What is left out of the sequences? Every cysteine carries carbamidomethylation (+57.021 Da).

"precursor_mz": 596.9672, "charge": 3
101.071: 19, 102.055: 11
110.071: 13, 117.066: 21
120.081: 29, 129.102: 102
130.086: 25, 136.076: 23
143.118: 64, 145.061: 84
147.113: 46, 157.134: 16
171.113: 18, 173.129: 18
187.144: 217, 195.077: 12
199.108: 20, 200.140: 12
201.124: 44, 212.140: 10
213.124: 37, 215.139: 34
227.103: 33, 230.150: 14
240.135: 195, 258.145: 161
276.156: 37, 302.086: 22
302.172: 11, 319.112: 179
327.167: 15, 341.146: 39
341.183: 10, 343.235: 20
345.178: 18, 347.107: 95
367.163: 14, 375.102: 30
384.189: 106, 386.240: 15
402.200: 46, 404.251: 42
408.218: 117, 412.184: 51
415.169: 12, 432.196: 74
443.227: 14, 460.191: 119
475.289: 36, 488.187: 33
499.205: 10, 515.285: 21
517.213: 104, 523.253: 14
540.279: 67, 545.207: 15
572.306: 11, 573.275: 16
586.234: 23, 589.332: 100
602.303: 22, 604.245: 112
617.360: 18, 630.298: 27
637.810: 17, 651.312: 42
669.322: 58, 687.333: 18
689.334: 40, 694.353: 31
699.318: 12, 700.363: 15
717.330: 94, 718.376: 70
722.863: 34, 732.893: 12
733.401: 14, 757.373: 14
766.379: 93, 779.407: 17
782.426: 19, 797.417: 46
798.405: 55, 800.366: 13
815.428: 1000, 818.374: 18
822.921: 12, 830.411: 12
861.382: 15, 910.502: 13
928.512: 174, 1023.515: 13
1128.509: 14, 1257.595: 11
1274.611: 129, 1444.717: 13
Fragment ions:
y1	147.113
y5	589.332
y6	718.376
y7	815.428
y7^2+	408.218
y13	1444.717
y13^2+	722.863
y14^2+	766.379
b2	258.145
b3	345.178
b7^2+	402.200
y1-H2O	129.102
y1-NH3	130.086
y5-NH3	572.306
y6-H2O	700.363
y7-H2O	797.417
y7-NH3	798.405
y14-H2O^2+	757.373
b2-H2O	240.135
b3-H2O	327.167
a2	230.150
int SG-CO	117.066
int SG	145.061
int SL-CO	173.129
int PE-CO	199.108
int SL	201.124
int PE	227.103
int NPE	341.146
int SLNQ	443.227
int PESLNQ	669.322
imm. Q	101.071
imm. E	102.055
Best candidate: KESN[+0.9840]QKSGNPESLNQK
Probability correct: 70%
Other possibilities: KESNQKSGNPESLNQK at M+1 [5%]; KESNQ[+0.9840]KSGNPESLNQK [5%]
Precursor neutral mass: 1787.880 Da

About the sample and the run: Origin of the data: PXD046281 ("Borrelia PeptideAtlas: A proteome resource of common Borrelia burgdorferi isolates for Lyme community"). The sample under study is from Borreliella burgdorferi. Sample details: run type: fraction series; strain: B31-5A4; extract: total proteome, high pH reversed-phase fractionation; fraction: fraction 10.